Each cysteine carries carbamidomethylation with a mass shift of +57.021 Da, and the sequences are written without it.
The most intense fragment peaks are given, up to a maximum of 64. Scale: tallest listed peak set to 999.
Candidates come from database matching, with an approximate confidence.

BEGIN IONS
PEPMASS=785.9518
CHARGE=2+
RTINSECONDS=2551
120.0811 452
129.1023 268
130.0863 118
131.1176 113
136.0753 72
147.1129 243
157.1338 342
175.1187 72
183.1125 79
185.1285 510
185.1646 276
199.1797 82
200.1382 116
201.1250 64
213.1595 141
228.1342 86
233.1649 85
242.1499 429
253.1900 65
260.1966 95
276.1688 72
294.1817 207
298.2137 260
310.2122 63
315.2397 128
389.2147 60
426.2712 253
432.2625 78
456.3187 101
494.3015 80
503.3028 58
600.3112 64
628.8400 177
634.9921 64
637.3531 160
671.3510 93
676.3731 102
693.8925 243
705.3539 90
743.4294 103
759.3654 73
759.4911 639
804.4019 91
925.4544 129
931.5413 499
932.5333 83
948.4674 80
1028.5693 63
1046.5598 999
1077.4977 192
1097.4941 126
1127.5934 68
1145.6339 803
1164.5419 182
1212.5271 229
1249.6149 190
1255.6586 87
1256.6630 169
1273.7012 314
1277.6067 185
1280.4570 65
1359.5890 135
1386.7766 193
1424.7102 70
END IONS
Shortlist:
1. ALLQVDGDFRPVLK (prob. 0.99)
Elemental formula: C72H119N19O20
Calculated mass: 1569.8879 Da
Precursor mass error: +0.7 ppm
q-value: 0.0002
Protein match: Small ribosomal subunit protein uS9 (rpsI, B0MGX6)
Position in protein: 86-99
Precursor neutral mass: 1569.889 Da
Stretches of unproven order: A1-L2, G7-D8, F9-R10, P11-V12
Fragment assignments: 147.1129 (y1), 260.1966 (y2), 456.3187 (y4), 759.4911 (y6), 931.5413 (y8), 1046.5598 (y9), 1145.6339 (y10), 1273.7012 (y11), 637.3531 (y11(2+)), 1386.7766 (y12), 693.8925 (y12(2+)), 185.1285 (b2), 298.2137 (b3), 426.2712 (b4), 129.1023 (y1-H2O), 130.0863 (y1-NH3), 1256.6630 (y11-NH3), 628.8400 (y11-NH3(2+)), 157.1338 (a2), 185.1646 (int(VL-CO)), 200.1382 (int(QV-CO)), 213.1595 (int(VL)), 228.1342 (int(QV)), 242.1499 (int(LQ)), 310.2122 (int(PVL)), 120.0811 (imm. F)

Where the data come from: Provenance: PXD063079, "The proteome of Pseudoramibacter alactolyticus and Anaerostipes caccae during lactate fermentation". Organisms in this study: Anaerostipes caccae and Pseudoramibacter alactolyticus. Sample details: material: cells; time: mid-exponential phase. Digestion enzyme: trypsin. Fragmentation by HCD; spectra measured on Q Exactive.